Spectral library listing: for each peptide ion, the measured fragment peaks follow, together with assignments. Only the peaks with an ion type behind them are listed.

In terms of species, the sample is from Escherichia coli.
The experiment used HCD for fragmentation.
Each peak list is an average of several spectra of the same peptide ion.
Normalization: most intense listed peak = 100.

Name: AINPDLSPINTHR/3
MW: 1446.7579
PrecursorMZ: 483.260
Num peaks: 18
110.072 16 imm(H)
157.133 100 a2
158.092 4 y1-NH3
175.119 25 y1
185.128 38 b2
299.171 8 b3
312.177 6 y2
326.170 13 int. PDL
327.129 5 int. NPD
369.206 12 y6^2
412.721 3 y7^2
510.246 5 y4-NH3
527.268 23 y4
575.303 5 y10^2
720.378 5 y6-NH3
824.436 32 y7
937.521 16 y8
1052.548 9 y9
How sure: secure

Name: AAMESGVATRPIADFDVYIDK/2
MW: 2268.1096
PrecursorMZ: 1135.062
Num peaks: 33
244.129 20 y2-H2O
261.091 12 int. ME
262.140 100 y2
274.122 8 b3
375.224 59 y3
392.182 8 int. YID
403.164 10 b4
538.288 65 y4
547.219 8 b6
637.356 41 y5
646.287 13 b7
659.304 14 int. PIADFD
717.326 6 b8
816.889 20 b16^2
866.425 10 b17^2
899.451 22 y7
933.982 12 y17^2
974.473 33 b10
1126.057 10 precursor-H2O^2
1184.610 15 b12
1255.646 10 b13
1295.654 11 y11
1370.676 45 b14
1517.743 7 b15
1623.834 9 y14
1624.839 12 y14 isotope
1632.771 82 b16
1731.840 38 b17
1866.928 16 a18
1894.909 34 b18
1979.990 12 a19
2007.992 21 b19
2123.015 14 b20
How sure: secure

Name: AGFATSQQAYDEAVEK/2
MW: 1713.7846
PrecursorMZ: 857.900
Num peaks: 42
120.081 100 imm(F)
129.102 15 y1-H2O
130.086 8 y1-NH3
136.076 15 imm(Y)
147.113 16 y1
155.081 7 int. AT-H2O
171.113 8 int. AV
173.092 12 int. AT
205.097 7 int. GF
216.098 9 int. SQ
219.113 7 int. FA
257.125 6 int. QQ
258.145 24 y2-H2O
276.134 68 b3
276.157 14 y2
316.114 7 int. DEA
319.177 17 a4
344.157 6 int. SQQ
347.172 18 b4
350.135 4 int. AYD
375.224 17 y3
377.182 5 int. GFAT
420.225 8 a5
430.209 19 b5-H2O
446.261 23 y4
448.219 12 b5
517.242 12 b6-H2O
575.305 23 y5
645.300 7 b7-H2O
663.310 5 b7
690.331 25 y6
791.368 5 b8
853.393 36 y7
924.431 53 y8
1034.476 6 y9-H2O
1035.464 21 y9-NH3
1052.490 30 y9
1162.538 5 y10-H2O
1163.526 18 y10-NH3
1250.559 7 y11-NH3
1267.581 48 y11
1368.630 37 y12
How sure: secure

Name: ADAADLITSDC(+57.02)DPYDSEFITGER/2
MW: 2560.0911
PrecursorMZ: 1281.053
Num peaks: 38
143.082 5 int. AA
159.077 8 a2
175.119 23 y1
199.181 4 int. LI-CO
201.123 8 int. DL-CO
213.087 4 int. DP
215.139 5 int. IT
227.176 4 int. LI
229.118 10 int. DL
230.114 5 a3
288.120 3 int. TGE
300.155 17 int. ADL
301.153 4 a4
311.136 4 b4-H2O
329.146 12 b4
342.203 3 int. DLI
361.183 13 y3
371.193 13 int. AADL
426.162 14 b5-H2O
444.173 37 b5
445.206 5 y4-NH3
462.231 23 y4
529.262 12 a6
539.248 5 b6-H2O
557.256 23 b6
575.315 10 y5
592.228 5 int. PYDSE
722.382 17 y6
739.295 6 int. PYDSEF
851.429 5 y7
938.458 53 y8
1053.488 8 y9
1295.601 6 y11-H2O
1313.602 100 y11
1428.635 5 y12
1588.657 10 y13
1790.719 11 y15
1891.765 17 y16
How sure: secure

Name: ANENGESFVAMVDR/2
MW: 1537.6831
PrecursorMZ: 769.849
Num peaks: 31
120.081 22 imm(F)
158.092 11 a2
169.061 29 b2-NH3
171.113 5 int. VA
175.119 71 y1
186.087 66 b2
187.071 8 int. GE
273.119 7 y2-NH3
290.146 26 y2
297.119 4 b3-H2O
298.103 19 b3-NH3
315.130 21 b3
358.136 5 int. NEN
372.188 5 y3-NH3
389.214 30 y3
412.146 10 b4-NH3
469.168 9 b5-NH3
486.195 5 b5
520.255 38 y4
591.292 89 y5
598.210 7 b6-NH3
690.360 56 y6
837.429 46 y7
924.461 100 y8
1053.503 23 y9
1092.520 5 y10-H2O
1110.525 56 y10
1207.542 10 y11-NH3
1224.568 41 y11
1336.588 8 y12-NH3
1353.610 13 y12
How sure: secure